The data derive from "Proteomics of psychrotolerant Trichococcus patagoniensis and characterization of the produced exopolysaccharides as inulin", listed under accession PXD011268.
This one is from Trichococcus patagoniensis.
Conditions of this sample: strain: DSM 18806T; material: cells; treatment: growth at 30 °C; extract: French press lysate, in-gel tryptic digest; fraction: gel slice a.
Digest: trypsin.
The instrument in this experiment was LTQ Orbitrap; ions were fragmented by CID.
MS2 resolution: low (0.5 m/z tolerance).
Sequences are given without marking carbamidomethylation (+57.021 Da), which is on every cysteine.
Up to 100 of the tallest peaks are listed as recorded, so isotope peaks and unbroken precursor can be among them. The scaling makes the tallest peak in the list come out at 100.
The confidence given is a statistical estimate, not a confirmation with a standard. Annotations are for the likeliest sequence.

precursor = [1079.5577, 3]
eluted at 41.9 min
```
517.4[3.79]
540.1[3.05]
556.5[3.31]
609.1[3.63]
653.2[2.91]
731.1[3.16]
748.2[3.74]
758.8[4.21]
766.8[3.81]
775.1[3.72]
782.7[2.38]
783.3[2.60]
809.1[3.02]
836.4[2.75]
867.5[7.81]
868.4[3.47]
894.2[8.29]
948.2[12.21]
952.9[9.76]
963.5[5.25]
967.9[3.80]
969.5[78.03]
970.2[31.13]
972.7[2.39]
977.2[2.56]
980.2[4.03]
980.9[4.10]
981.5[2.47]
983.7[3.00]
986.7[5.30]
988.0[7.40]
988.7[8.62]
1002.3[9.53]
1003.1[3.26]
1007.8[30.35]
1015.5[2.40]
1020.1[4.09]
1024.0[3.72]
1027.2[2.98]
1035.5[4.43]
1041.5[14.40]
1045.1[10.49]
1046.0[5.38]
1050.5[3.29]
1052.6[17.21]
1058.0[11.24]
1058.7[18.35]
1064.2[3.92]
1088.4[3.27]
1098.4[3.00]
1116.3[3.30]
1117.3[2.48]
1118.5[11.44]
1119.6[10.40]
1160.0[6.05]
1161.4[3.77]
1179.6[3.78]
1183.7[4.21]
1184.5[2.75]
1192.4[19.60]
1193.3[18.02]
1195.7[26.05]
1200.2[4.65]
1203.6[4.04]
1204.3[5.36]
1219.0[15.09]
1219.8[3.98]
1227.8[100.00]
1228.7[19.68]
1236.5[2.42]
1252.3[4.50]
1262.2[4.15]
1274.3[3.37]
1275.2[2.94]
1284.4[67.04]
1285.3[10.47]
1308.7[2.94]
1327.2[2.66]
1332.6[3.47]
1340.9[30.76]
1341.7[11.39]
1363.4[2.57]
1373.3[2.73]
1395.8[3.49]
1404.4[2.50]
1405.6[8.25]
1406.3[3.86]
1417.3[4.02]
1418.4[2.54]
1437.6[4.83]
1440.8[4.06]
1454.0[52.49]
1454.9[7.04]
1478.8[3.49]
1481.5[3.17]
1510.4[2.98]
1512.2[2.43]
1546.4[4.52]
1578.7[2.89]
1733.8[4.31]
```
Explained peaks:
m/z 517.4: y4
m/z 1733.8: y15
m/z 867.5: y15^2
m/z 952.9: y17^2
m/z 1045.1: y19^2
m/z 1118.5: y20^2
m/z 1192.4: y21^2
m/z 1227.8: y22^2
m/z 1284.4: y23^2
m/z 1340.9: y24^2
m/z 894.2: y24^3
m/z 1405.6: y25^2
m/z 1454.0: y26^2
m/z 969.5: y26^3
m/z 1041.5: y28^3
m/z 783.3: b7
m/z 1179.6: b22^2
m/z 1417.3: b26^2
m/z 1007.8: y8 or y27^3
m/z 1219.0: y22-H2O^2 or y22-NH3^2
Peptide call: DTNPELLAM(+15.99)FNAGLANLKENGKYQAIQEK (very high)
Calculated mass: 3235.6183 Da; Error: +10.2 ppm; Explained intensity: 52%; Bond coverage: 14 of 28; Source protein: Amino acid ABC transporter substrate-binding protein (PAAT family) /amino acid ABC transporter membrane protein (PAAT family) (C8U37_12315, A0A2T5IBW2); Species: Trichococcus patagoniensis; Precursor neutral mass: 3235.651 Da; Residues the ladder does not order: T2-N3, N11-A12, G13-L14, A15-K22, Y23-A25, Q27-K29